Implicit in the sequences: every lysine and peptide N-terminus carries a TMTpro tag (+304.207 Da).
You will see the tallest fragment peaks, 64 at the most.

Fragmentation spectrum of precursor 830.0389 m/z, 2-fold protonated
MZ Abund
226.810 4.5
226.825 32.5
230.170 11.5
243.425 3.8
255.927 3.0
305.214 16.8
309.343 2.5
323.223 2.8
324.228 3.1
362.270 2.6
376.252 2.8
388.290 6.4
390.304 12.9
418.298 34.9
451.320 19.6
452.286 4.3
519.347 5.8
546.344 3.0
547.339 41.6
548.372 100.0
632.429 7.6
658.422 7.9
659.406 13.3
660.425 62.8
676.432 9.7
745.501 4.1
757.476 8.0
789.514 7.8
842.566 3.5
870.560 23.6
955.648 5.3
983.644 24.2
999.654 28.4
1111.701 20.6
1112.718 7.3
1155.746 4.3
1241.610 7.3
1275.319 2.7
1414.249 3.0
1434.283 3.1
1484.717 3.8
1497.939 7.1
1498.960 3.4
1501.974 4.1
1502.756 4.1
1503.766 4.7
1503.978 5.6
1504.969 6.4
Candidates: {"LELPLIQPK": "99%"}
Precursor error: +0.3 ppm; Protein: Stress response protein (yhbH, Q6MR69); Protein positions: 110-118; Protein's organism: Bdellovibrio bacteriovorus; Observed mass: 1658.063 Da; Order not fixed by the main ion series: none
Assigned peaks: y2+ at 548.37 | b3+ at 660.43 | b2+ at 547.34 | b1+ at 418.30 | y6+ at 999.65 | b6+ at 983.64 | b5+ at 870.56 | b7+ at 1111.70 | y1+ at 451.32 | whole tag at 305.21 | y3-NH3+ at 659.41 | a1+ at 390.30 | y3+ at 676.43 | b4+ at 757.48 | y3-H2O+ at 658.42 | y4+ at 789.51 | a3+ at 632.43 | a2+ at 519.35 | a6+ at 955.65 | int. PLIQ at 452.29 | a5+ at 842.57 | int. LPL at 324.23

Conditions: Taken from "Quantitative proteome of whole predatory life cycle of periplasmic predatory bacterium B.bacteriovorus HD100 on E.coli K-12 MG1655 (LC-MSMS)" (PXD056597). Sampled organism(s): Bdellovibrio bacteriovorus HD100. Digestion protease: trypsin. The instrument used was Orbitrap Fusion Lumos.